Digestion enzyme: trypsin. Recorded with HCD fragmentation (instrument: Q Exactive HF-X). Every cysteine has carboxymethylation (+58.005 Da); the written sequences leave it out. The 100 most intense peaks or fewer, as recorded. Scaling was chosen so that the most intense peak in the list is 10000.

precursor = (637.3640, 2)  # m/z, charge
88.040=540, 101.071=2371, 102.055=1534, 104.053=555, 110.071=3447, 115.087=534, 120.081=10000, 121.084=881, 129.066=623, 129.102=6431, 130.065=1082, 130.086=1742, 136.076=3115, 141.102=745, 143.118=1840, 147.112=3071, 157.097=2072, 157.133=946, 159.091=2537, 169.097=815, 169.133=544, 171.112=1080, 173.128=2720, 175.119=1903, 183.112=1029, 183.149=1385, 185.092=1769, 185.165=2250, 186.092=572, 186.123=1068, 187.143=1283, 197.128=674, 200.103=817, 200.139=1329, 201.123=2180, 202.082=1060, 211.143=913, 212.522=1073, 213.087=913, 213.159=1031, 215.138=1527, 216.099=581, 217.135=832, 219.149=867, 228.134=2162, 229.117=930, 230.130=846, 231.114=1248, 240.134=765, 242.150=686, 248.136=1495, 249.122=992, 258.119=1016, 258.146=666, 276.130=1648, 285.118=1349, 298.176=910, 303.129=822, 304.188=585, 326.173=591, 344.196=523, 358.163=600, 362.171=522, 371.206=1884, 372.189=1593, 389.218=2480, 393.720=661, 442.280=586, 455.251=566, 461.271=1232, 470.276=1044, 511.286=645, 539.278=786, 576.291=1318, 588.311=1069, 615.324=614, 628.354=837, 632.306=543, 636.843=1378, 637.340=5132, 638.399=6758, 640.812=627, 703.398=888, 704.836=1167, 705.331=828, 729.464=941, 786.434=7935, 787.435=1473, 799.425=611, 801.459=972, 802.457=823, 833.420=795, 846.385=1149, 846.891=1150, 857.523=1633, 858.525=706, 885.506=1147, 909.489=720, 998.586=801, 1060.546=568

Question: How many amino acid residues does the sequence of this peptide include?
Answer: Number of residues: 12.

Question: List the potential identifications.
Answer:
  QFLVPIDGGVTK (confidence 99%)

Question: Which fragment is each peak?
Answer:
88.040,Imm-D
101.071,a1
120.081,Imm-F
121.084,Imm-F isotope
129.102,y1-H2O
130.086,y1-NH3
147.112,y1
240.134,GVT-H2O internal
248.136,a2
258.146,GVT internal
276.130,b2
371.206,b3-H2O
372.189,b3-NH3
389.218,b3
393.720,y8++
461.271,y5
470.276,b4-H2O
539.278,PIDGGV internal
576.291,y6
628.354,precursor-H2O++
786.434,y8
787.435,y8 isotope
885.506,y9
909.489,b9-H2O
998.586,y10